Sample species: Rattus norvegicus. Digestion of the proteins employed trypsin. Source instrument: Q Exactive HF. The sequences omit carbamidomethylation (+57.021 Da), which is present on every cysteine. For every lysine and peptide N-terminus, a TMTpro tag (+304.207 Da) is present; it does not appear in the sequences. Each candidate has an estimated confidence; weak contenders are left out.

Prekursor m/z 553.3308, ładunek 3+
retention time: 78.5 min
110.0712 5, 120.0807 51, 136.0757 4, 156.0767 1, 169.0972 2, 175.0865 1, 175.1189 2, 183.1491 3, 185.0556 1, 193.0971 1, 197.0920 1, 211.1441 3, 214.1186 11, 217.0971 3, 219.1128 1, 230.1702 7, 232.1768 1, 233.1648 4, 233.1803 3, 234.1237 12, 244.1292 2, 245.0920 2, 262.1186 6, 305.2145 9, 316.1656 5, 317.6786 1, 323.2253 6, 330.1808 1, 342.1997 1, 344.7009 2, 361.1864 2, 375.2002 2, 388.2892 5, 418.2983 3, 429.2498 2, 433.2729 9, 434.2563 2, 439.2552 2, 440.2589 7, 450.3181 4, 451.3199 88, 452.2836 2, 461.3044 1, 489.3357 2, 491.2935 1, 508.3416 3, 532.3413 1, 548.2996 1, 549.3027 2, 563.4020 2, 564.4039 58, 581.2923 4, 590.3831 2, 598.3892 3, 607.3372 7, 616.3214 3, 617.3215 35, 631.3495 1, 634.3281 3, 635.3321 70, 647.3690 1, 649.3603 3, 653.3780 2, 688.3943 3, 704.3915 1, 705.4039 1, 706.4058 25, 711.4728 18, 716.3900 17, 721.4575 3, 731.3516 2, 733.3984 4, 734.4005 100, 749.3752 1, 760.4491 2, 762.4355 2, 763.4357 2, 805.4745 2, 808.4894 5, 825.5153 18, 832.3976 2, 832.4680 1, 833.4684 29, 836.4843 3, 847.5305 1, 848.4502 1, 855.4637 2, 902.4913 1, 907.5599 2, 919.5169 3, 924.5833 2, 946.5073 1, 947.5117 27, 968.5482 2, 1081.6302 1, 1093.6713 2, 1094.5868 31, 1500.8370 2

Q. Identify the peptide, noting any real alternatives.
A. {"QDSVVNFLK": "confident"}

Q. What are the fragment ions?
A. y1 at 451.3199; y2 at 564.4039; y3 at 711.4728; y4 at 825.5153; y5 at 924.5833; b1 at 433.2729; b2 at 548.2996; b3 at 635.3321; b4 at 734.4005; b5 at 833.4684; b6 at 947.5117; b7 at 1094.5868; y4-NH3 at 808.4894; y5-NH3 at 907.5599; b3-H2O at 617.3215; b4-H2O at 716.3900; a3 at 607.3372; a4 at 706.4058; a5 at 805.4745; a6 at 919.5169; internal-VN at 214.1186; internal-NF-CO at 234.1237; internal-NF at 262.1186; internal-VNF at 361.1864; internal-NFL at 375.2002; imm F at 120.0807; tag ion at 305.2145